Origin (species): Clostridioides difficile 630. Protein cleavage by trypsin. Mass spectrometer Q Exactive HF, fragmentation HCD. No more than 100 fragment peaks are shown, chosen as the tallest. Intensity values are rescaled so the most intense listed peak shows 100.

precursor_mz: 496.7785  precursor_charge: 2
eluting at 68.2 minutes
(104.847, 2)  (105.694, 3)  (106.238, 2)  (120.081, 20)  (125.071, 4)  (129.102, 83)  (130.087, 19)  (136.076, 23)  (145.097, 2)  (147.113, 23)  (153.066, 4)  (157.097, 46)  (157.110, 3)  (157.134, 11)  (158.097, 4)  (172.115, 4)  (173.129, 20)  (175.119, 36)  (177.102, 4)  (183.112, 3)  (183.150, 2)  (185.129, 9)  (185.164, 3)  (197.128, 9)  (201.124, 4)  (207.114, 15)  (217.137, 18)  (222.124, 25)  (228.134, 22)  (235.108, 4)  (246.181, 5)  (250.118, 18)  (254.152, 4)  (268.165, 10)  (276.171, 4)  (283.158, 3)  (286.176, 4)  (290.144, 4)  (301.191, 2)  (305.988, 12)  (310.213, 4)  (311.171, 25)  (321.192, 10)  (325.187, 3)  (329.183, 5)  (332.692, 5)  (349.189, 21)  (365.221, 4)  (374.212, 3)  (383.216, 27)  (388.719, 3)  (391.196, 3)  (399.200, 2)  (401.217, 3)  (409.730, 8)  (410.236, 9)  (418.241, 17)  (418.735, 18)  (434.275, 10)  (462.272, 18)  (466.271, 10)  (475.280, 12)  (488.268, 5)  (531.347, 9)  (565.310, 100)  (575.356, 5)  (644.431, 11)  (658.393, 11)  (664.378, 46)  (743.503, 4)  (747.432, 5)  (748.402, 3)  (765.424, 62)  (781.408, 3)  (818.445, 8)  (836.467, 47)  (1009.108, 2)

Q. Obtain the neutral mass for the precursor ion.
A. From (m/z − 1.00728) × 2 we get 991.542 Da.

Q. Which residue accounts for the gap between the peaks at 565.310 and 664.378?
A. The match is valine (V): gap 99.068, residue mass 99.068.

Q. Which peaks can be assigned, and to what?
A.
120.081: immonium F
129.102: a1
157.097: b1
157.110: y1-H2O
173.129: int TV-CO
175.119: y1
183.112: int TV-H2O
201.124: int TV
228.134: b2
276.171: int FK
283.158: y4++
290.144: y2
301.191: a3
311.171: b3-H2O
329.183: b3
332.692: y5++
374.212: y6-H2O++
383.216: y6++
391.196: int FKD
401.217: y3-NH3
410.236: b4-H2O
418.241: y3
418.735: y7++
488.268: p-NH3++
565.310: y4
664.378: y5
748.402: y6-NH3
765.424: y6
818.445: b7
836.467: y7

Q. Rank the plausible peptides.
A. [+43.0058]-LATVFKDR, probability 85%

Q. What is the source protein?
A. Phage-related cell wall hydrolase (Endolysin) (CD630_18980, Q187L1), residues 110 to 117.

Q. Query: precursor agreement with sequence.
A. Against the calculated m/z of 496.7798, the error is -2.6 ppm.